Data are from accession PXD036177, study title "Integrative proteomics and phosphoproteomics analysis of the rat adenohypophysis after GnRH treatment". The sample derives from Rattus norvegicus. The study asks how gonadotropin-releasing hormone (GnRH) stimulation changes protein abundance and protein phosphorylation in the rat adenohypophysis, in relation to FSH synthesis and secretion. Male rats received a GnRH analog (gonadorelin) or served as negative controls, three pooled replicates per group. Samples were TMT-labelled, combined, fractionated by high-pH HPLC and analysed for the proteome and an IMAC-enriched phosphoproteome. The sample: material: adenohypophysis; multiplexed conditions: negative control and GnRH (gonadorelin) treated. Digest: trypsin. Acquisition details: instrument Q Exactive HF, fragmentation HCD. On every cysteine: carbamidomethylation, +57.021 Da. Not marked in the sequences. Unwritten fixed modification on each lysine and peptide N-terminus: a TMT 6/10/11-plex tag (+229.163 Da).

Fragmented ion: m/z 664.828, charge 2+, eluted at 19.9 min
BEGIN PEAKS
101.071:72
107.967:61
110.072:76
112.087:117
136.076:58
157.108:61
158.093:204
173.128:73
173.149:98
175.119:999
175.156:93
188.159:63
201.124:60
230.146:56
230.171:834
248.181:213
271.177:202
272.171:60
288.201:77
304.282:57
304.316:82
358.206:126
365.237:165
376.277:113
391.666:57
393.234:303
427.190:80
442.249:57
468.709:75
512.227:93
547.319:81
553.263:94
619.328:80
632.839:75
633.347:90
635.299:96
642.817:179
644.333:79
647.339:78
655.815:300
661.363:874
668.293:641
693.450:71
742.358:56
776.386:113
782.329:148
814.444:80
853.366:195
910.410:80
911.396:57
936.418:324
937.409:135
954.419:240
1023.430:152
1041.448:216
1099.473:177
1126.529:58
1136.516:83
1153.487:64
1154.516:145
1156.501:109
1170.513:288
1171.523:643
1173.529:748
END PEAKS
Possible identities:
  YCDNATSLR (99%)
PTMs: only the fixed ones; Calculated mass: 1327.6393 Da; Matched intensity: 62%; Taxon: Rattus norvegicus; Precursor neutral mass: 1327.641 Da; Residues the ladder does not order: none
Peak assignments:
immonium R-NH3	112.087
immonium Y	136.076
y1-H2O	157.108
y1-NH3	158.093
internal-SL-CO	173.128
y1	175.119
internal-SL	201.124
tag ion	230.171
y2-NH3	271.177
y2	288.201
y3-NH3	358.206
a1	365.237
b1	393.234
y8++	468.709
y5	547.319
b2	553.263
y6-NH3	644.333
precursor-H2O++	655.815
y6	661.363
b3	668.293
y7	776.386
b4	782.329
b5	853.366
y8	936.418
b6-NH3	937.409
b6	954.419
b7-H2O	1023.430
b7	1041.448
b8-H2O	1136.516
b8	1154.516